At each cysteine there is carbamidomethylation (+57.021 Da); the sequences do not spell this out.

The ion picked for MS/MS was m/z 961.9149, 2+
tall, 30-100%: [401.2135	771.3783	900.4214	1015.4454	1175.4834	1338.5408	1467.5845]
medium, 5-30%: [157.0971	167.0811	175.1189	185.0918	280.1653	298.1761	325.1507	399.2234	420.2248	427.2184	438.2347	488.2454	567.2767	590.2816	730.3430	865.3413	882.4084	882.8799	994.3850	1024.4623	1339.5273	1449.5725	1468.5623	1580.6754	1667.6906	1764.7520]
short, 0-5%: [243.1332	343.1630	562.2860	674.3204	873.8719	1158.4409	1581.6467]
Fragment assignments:
175.1189,y(1)
401.2135,y(3)
488.2454,y(4)
674.3204,y(5)
771.3783,y(6)
900.4214,y(7)
1015.4454,y(8)
1175.4834,y(9)
1338.5408,y(10)
1467.5845,y(11)
1580.6754,y(12)
1667.6906,y(13)
1764.7520,y(14)
882.8799,y(14)^2
343.1630,b(4)
882.4084,y(7)-18
1158.4409,y(9)-17
1449.5725,y(11)-18
873.8719,y(14)-18^2
325.1507,b(4)-18
438.2347,b(5)-18
567.2767,b(6)-18
730.3430,b(7)-18
157.0971,internal PS-28
167.0811,internal PS-18
185.0918,internal PS
243.1332,internal LE
280.1653,internal PSL-18
298.1761,internal PSL
399.2234,internal TPSL
427.2184,internal PSLE
590.2816,internal PSLEY
Assignment: GTPSLEYCDEPWSPER (0.99)
Calculated mass: 1921.8152 Da
Error: +0.0 ppm
Matched intensity: 92%
Backbone bonds with an ion: 13 of 15
Protein's organism: Sordaria macrospora
Stretches of unproven order: G1-T2, P14-E15

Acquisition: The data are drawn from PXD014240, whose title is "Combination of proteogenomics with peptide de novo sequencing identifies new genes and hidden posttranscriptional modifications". The analysed material came from Sordaria macrospora. Experimental condition: strain: R19027 (wild type); genotype: wild type; genome: PRJNA391581; material: mycelium; time: 7 days; medium: BMM liquid medium; method: trypsin digestion, pH 8. Proteins were subjected to digestion with trypsin.